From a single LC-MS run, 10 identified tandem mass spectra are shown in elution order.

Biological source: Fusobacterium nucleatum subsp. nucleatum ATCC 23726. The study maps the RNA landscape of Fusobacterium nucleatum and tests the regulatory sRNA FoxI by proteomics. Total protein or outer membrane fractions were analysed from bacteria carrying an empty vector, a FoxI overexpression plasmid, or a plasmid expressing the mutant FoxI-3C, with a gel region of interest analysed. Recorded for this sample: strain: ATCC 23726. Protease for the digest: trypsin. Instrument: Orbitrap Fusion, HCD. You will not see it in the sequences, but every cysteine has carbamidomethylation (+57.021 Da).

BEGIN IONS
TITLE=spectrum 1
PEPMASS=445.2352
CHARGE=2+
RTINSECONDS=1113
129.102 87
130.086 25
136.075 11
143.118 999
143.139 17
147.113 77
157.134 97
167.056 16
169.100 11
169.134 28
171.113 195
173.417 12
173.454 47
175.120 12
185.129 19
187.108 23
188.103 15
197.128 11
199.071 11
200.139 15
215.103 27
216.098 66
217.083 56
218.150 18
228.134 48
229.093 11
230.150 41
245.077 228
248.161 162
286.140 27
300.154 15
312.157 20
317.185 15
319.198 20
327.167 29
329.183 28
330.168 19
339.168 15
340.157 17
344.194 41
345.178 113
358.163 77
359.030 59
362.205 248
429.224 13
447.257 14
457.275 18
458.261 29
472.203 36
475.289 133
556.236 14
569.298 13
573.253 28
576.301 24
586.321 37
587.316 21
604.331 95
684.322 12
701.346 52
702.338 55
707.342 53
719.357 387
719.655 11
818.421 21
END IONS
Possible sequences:
  AVDEINTK (99%)
Intensity explained: 83% | Backbone bonds with an ion: 7 of 7 | Precursor neutral mass: 888.456 Da
Annotated peaks:
147.113  y(1)
248.161  y(2)
362.205  y(3)
475.289  y(4)
604.331  y(5)
719.357  y(6)
818.421  y(7)
171.113  b(2)
286.140  b(3)
129.102  y(1)-H2O
130.086  y(1)-NH3
230.150  y(2)-H2O
344.194  y(3)-H2O
345.178  y(3)-NH3
457.275  y(4)-H2O
458.261  y(4)-NH3
586.321  y(5)-H2O
701.346  y(6)-H2O
702.338  y(6)-NH3
143.118  a(2)
187.108  int VD-CO
188.103  int NT-CO
200.139  int IN-CO
215.103  int VD
216.098  int NT
217.083  int DE-CO
228.134  int IN
245.077  int DE
329.183  int INT
358.163  int DEI
472.203  int DEIN

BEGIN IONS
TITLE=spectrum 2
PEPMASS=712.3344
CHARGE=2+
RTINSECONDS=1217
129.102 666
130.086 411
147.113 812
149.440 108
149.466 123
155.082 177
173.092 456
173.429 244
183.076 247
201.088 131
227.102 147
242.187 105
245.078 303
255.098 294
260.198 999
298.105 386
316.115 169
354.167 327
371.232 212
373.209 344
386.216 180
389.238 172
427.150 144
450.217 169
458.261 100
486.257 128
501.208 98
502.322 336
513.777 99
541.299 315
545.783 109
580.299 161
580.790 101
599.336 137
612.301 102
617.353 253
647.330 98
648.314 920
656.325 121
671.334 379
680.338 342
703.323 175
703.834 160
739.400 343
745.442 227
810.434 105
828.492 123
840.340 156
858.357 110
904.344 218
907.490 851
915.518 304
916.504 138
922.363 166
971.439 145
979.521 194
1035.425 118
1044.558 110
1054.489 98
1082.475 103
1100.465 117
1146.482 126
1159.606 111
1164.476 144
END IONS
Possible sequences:
  EADESM[+15.9949]KDIELK (99%)
Intensity explained: 57% | Backbone bonds with an ion: 9 of 11 | Precursor neutral mass: 1422.654 Da
Annotated peaks:
147.113  y(1)
260.198  y(2)
389.238  y(3)
502.322  y(4)
617.353  y(5)
745.442  y(6)
979.521  y(8)
612.301  y(10)^2
201.088  b(2)
316.115  b(3)
922.363  b(8)
1035.425  b(9)
1164.476  b(10)
129.102  y(1)-H2O
130.086  y(1)-NH3
242.187  y(2)-H2O
371.232  y(3)-H2O
599.336  y(5)-H2O
915.518  y(8)-CH4SO
1044.558  y(9)-CH4SO
545.783  y(9)-H2O^2
580.299  y(10)-CH4SO^2
183.076  b(2)-H2O
298.105  b(3)-H2O
427.150  b(4)-H2O
904.344  b(8)-H2O
971.439  b(9)-CH4SO
1146.482  b(10)-H2O
173.092  a(2)
680.338  precursor-CH4SO^2
703.323  precursor-H2O^2
703.834  precursor-NH3^2
245.078  int DE
486.257  int KDIE

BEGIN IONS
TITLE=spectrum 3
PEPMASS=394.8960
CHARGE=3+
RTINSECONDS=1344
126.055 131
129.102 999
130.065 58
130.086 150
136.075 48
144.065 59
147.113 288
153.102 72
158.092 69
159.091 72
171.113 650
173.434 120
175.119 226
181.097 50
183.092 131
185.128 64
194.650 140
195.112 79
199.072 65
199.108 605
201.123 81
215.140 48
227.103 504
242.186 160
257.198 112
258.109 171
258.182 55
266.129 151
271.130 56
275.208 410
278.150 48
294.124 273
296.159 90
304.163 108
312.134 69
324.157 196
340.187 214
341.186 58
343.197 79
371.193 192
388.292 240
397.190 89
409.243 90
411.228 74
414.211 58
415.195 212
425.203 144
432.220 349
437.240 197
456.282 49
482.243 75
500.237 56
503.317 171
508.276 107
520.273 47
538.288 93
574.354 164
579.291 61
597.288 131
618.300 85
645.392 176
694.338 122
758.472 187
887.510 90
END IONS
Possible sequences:
  TPPELAADIKK (98%)
Intensity explained: 60% | Backbone bonds with an ion: 9 of 10 | Precursor neutral mass: 1181.666 Da
Annotated peaks:
147.113  y(1)
275.208  y(2)
388.292  y(3)
194.650  y(3)^2
503.317  y(4)
574.354  y(5)
645.392  y(6)
758.472  y(7)
887.510  y(8)
199.108  b(2)
296.159  b(3)
425.203  b(4)
538.288  b(5)
129.102  y(1)-H2O
130.086  y(1)-NH3
257.198  y(2)-H2O
258.182  y(2)-NH3
181.097  b(2)-H2O
278.150  b(3)-H2O
520.273  b(5)-H2O
171.113  a(2)
258.109  int AAD
324.157  int PPE
340.187  int PEL
371.193  int LAAD
437.240  int PPEL
508.276  int PPELA
597.288  int PELAAD

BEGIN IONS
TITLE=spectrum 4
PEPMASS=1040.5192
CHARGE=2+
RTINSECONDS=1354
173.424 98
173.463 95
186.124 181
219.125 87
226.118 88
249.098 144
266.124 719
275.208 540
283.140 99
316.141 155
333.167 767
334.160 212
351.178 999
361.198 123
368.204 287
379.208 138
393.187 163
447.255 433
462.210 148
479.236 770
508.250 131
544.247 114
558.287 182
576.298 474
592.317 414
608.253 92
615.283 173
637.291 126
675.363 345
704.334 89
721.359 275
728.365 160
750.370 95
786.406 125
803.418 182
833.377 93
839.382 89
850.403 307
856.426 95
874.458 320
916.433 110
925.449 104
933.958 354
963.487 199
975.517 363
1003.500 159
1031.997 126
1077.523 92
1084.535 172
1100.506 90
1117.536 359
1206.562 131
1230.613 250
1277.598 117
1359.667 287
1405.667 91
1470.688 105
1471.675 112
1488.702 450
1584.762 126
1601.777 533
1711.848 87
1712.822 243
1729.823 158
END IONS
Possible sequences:
  NVHQLEELNEAQVEGDKK (99%)
Intensity explained: 80% | Backbone bonds with an ion: 14 of 17 | Precursor neutral mass: 2079.024 Da
Annotated peaks:
275.208  y(2)
447.255  y(4)
576.298  y(5)
675.363  y(6)
803.418  y(7)
874.458  y(8)
1003.500  y(9)
1117.536  y(10)
1230.613  y(11)
1359.667  y(12)
1488.702  y(13)
1601.777  y(14)
1729.823  y(15)
933.958  y(16)^2
351.178  b(3)
479.236  b(4)
592.317  b(5)
721.359  b(6)
850.403  b(7)
963.487  b(8)
1077.523  b(9)
1206.562  b(10)
1277.598  b(11)
1405.667  b(12)
558.287  y(5)-H2O
786.406  y(7)-NH3
1100.506  y(10)-NH3
1470.688  y(13)-H2O
1471.675  y(13)-NH3
1584.762  y(14)-NH3
1711.848  y(15)-H2O
1712.822  y(15)-NH3
856.426  y(15)-H2O^2
925.449  y(16)-NH3^2
333.167  b(3)-H2O
462.210  b(4)-NH3
704.334  b(6)-NH3
833.377  b(7)-NH3
186.124  a(2)
1031.997  precursor-NH3^2
266.124  int HQ
379.208  int HQL
508.250  int HQLE

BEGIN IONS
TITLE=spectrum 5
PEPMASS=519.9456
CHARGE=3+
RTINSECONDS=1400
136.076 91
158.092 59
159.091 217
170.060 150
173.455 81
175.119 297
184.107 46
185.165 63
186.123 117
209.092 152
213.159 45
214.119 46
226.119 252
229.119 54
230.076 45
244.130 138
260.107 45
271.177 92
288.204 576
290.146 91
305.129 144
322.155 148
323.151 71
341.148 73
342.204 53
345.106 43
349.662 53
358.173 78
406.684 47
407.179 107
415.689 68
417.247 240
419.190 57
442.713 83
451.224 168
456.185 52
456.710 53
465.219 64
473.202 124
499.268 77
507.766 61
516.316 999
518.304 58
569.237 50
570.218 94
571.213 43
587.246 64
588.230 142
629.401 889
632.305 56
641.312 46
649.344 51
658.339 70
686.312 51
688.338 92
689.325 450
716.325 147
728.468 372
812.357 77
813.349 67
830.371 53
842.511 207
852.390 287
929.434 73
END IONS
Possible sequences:
  DKNDDKNVIVEIR (99%)
Intensity explained: 65% | Backbone bonds with an ion: 11 of 12 | Precursor neutral mass: 1556.815 Da
Annotated peaks:
175.119  y(1)
288.204  y(2)
417.247  y(3)
516.316  y(4)
629.401  y(5)
728.468  y(6)
842.511  y(7)
244.130  b(2)
358.173  b(3)
473.202  b(4)
588.230  b(5)
716.325  b(6)
830.371  b(7)
415.689  b(7)^2
929.434  b(8)
465.219  b(8)^2
158.092  y(1)-NH3
271.177  y(2)-NH3
649.344  y(11)-NH3^2
226.119  b(2)-H2O
341.148  b(3)-NH3
570.218  b(5)-H2O
349.662  b(6)-H2O^2
812.357  b(7)-H2O
406.684  b(7)-H2O^2
456.710  b(8)-NH3^2
185.165  int VI-CO
186.123  int NV-CO
213.159  int VI
214.119  int NV
229.119  int VE
230.076  int ND
342.204  int IVE
345.106  int NDD

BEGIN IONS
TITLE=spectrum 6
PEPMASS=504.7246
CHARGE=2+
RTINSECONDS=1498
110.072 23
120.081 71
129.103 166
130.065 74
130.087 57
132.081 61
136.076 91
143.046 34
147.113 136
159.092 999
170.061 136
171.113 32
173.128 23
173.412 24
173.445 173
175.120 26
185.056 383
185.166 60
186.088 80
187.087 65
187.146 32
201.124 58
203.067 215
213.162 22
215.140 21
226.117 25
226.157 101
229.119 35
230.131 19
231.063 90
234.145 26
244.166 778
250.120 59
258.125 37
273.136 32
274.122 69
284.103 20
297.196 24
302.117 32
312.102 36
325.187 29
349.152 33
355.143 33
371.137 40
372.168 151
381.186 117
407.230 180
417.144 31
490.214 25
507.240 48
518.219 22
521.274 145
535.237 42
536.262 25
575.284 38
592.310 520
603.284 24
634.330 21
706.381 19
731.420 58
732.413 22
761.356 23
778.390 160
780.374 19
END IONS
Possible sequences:
  DDWANYPK (99%)
Intensity explained: 68% | Backbone bonds with an ion: 6 of 7 | Precursor neutral mass: 1007.435 Da
Annotated peaks:
147.113  y(1)
244.166  y(2)
407.230  y(3)
521.274  y(4)
592.310  y(5)
778.390  y(6)
231.063  b(2)
417.144  b(3)
129.103  y(1)-H2O
130.087  y(1)-NH3
226.157  y(2)-H2O
575.284  y(5)-NH3
381.186  y(6)-NH3^2
203.067  a(2)
186.088  int AN
230.131  int WA-CO
258.125  int WA
274.122  int DW-CO
302.117  int DW
349.152  int ANY
372.168  int WAN
136.076  imm(Y)
159.092  imm(W)

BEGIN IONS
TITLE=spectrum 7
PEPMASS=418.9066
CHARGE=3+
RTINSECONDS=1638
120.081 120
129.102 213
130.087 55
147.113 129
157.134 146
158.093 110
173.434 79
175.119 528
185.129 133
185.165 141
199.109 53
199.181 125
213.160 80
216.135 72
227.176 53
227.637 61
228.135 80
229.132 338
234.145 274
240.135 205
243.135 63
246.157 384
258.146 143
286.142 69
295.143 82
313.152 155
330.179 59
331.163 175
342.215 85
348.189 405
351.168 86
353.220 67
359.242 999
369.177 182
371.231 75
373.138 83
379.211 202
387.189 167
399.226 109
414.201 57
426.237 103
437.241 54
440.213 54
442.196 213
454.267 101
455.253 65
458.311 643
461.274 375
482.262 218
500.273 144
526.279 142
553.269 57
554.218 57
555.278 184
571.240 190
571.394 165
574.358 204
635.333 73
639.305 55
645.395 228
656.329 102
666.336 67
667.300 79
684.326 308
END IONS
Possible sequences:
  IPTNEELVIAR (99%)
Intensity explained: 45% | Backbone bonds with an ion: 7 of 10 | Precursor neutral mass: 1253.698 Da
Annotated peaks:
175.119  y(1)
246.157  y(2)
359.242  y(3)
458.311  y(4)
571.394  y(5)
426.237  b(4)
555.278  b(5)
684.326  b(6)
158.093  y(1)-NH3
229.132  y(2)-NH3
342.215  y(3)-NH3
667.300  b(6)-NH3
656.329  a(6)
295.143  int PTN-H2O
313.152  int PTN
373.138  int NEE
442.196  int PTNE
571.240  int PTNEE

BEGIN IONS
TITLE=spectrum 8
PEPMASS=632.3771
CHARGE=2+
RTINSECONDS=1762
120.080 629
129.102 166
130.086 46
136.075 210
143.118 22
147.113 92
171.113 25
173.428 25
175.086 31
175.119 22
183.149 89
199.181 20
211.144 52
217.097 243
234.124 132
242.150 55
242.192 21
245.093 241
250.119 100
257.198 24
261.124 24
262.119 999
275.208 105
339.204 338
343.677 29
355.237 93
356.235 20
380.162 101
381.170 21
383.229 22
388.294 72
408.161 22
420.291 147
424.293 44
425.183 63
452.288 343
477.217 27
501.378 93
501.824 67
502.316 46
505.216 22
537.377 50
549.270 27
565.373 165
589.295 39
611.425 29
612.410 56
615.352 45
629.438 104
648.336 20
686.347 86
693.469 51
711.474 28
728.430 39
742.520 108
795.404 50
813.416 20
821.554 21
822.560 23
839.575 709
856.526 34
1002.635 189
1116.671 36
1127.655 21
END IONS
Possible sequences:
  FNYPIQLLKK (99%)
Intensity explained: 80% | Backbone bonds with an ion: 9 of 9 | Precursor neutral mass: 1262.740 Da
Annotated peaks:
147.113  y(1)
275.208  y(2)
388.294  y(3)
501.378  y(4)
629.438  y(5)
742.520  y(6)
839.575  y(7)
420.291  y(7)^2
1002.635  y(8)
501.824  y(8)^2
1116.671  y(9)
262.119  b(2)
425.183  b(3)
129.102  y(1)-H2O
130.086  y(1)-NH3
257.198  y(2)-H2O
612.410  y(5)-NH3
245.093  b(2)-NH3
408.161  b(3)-NH3
234.124  a(2)
183.149  int PI-CO
211.144  int PI
242.150  int IQ
261.124  int YP
339.204  int PIQ
355.237  int IQL
452.288  int PIQL
565.373  int PIQLL
693.469  int PIQLLK
120.080  imm(F)
136.075  imm(Y)

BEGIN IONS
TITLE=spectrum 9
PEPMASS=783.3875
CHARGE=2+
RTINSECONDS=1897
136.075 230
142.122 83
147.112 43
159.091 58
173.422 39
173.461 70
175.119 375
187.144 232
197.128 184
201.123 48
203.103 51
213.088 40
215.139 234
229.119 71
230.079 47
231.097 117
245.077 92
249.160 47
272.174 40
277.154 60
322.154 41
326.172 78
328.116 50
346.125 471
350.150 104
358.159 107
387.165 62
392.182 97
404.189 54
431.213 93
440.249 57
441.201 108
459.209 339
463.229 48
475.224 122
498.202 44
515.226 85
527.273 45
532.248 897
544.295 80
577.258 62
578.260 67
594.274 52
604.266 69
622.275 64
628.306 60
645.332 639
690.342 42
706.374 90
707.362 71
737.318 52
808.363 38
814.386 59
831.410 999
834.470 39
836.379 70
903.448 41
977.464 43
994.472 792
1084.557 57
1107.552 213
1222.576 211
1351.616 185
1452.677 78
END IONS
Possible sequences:
  ITEDLYWIGANDR (99%)
Intensity explained: 85% | Backbone bonds with an ion: 11 of 12 | Precursor neutral mass: 1564.760 Da
Annotated peaks:
175.119  y(1)
404.189  y(3)
475.224  y(4)
532.248  y(5)
645.332  y(6)
831.410  y(7)
994.472  y(8)
1107.552  y(9)
1222.576  y(10)
1351.616  y(11)
1452.677  y(12)
215.139  b(2)
459.209  b(4)
387.165  y(3)-NH3
515.226  y(5)-NH3
628.306  y(6)-NH3
814.386  y(7)-NH3
197.128  b(2)-H2O
326.172  b(3)-H2O
441.201  b(4)-H2O
187.144  a(2)
431.213  a(4)
201.123  int DL-CO
203.103  int TE-CO
213.088  int TE-H2O
229.119  int DL
231.097  int TE
245.077  int ED
249.160  int LY-CO
277.154  int LY
322.154  int YW-CO
328.116  int TED-H2O
346.125  int TED
350.150  int YW
358.159  int EDL
392.182  int DLY
578.260  int DLYW
136.075  imm(Y)
159.091  imm(W)

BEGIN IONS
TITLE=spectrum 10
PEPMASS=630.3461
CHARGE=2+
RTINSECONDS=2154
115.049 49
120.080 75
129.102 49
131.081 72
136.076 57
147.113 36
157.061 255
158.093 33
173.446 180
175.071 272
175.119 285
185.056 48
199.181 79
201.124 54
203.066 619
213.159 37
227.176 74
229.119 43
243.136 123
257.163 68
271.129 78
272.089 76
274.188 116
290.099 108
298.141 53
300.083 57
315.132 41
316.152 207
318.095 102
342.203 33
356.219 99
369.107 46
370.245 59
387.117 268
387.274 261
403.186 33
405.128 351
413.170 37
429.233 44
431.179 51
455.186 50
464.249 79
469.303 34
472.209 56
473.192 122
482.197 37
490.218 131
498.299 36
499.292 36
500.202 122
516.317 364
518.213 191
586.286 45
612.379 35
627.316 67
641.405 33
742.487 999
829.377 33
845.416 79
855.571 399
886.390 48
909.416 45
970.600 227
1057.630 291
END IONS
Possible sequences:
  SDSDLILELVR (99%)
Intensity explained: 78% | Backbone bonds with an ion: 8 of 10 | Precursor neutral mass: 1258.678 Da
Annotated peaks:
175.119  y(1)
274.188  y(2)
387.274  y(3)
516.317  y(4)
742.487  y(6)
855.571  y(7)
970.600  y(8)
1057.630  y(9)
203.066  b(2)
290.099  b(3)
405.128  b(4)
518.213  b(5)
158.093  y(1)-NH3
257.163  y(2)-NH3
370.245  y(3)-NH3
499.292  y(4)-NH3
612.379  y(5)-NH3
185.056  b(2)-H2O
272.089  b(3)-H2O
387.117  b(4)-H2O
500.202  b(5)-H2O
175.071  a(2)
490.218  a(5)
199.181  int LI-CO
201.124  int DL-CO
213.159  int LV
227.176  int LI
229.119  int DL
243.136  int LE
298.141  int SDL-H2O
300.083  int DSD-H2O
316.152  int SDL
318.095  int DSD
342.203  int DLI
356.219  int ILE
431.179  int DSDL
469.303  int LILE